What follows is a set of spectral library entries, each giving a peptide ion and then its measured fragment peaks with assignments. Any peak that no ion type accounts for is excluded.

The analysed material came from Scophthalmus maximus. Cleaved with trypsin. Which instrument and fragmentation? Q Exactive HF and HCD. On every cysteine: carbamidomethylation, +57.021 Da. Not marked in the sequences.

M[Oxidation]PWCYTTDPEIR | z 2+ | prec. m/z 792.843
514.2988, 100.0% = y4; 1154.5151, 55.5% = y9; 994.4843, 44.5% = y8;
760.8475, 36.2% = parent-64^2+; 831.4214, 31.5% = y7; 288.2032, 20.7% = y2;
1340.5931, 18.3% = y10; 159.0918, 16.7% = Imm-W; 730.3728, 14.5% = y6;
136.0759, 12.7% = Imm-Y; 431.1760, 12.7% = b3; 175.1189, 12.1% = y1;
719.3293, 11.8% = y11^2+; 181.0971, 9.2% = b2-64; 245.0963, 8.6% = b2;
367.1761, 7.4% = b3-64; 629.3306, 7.4% = y5; 217.1012, 6.8% = a2;
1071.3835, 6.4% = b8; 347.1172, 6.1% = internal WC; 1053.3793, 5.6% = b8-18;
1437.6362, 5.3% = y11; 527.2111, 5.3% = b4-64; 591.2078, 4.4% = b4;
444.1719, 4.1% = internal PWC; 497.2759, 3.7% = y4-17; 284.1406, 3.6% = internal PW;
1137.4926, 3.5% = y9-17; 413.1673, 3.4% = b3-18; 662.2842, 3.1% = y10-17^2+;
563.2128, 2.6% = a4
Posterior probability: 99%

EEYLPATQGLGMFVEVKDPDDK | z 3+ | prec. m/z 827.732
973.9797, 100.0% = y18^2+; 136.0757, 83.8% = Imm-Y; 474.2181, 44.7% = y4;
259.0932, 44.5% = b2; 422.1559, 41.0% = b3; 120.0809, 24.1% = Imm-F;
404.1463, 24.0% = b3-18; 147.1129, 23.5% = y1; 129.1023, 19.8% = y1-18;
270.1448, 19.2% = internal PAT; 1379.6486, 17.6% = y12; 965.4720, 17.0% = y18-17^2+;
889.9410, 14.7% = y16^2+; 262.1402, 13.4% = y2; 231.0975, 12.8% = a2;
945.4482, 12.5% = y8; 589.2489, 12.0% = y5; 241.0816, 11.8% = b2-18;
964.9800, 11.5% = y18-18^2+; 1191.5861, 10.3% = y10; 925.4462, 10.1% = y17^2+;
717.3370, 9.9% = y6; 1549.7528, 9.4% = y14; 927.4432, 9.3% = y8-18;
169.0973, 8.5% = internal PA; 1030.5081, 7.9% = y19^2+; 1044.5251, 7.8% = y9
Posterior probability: 99%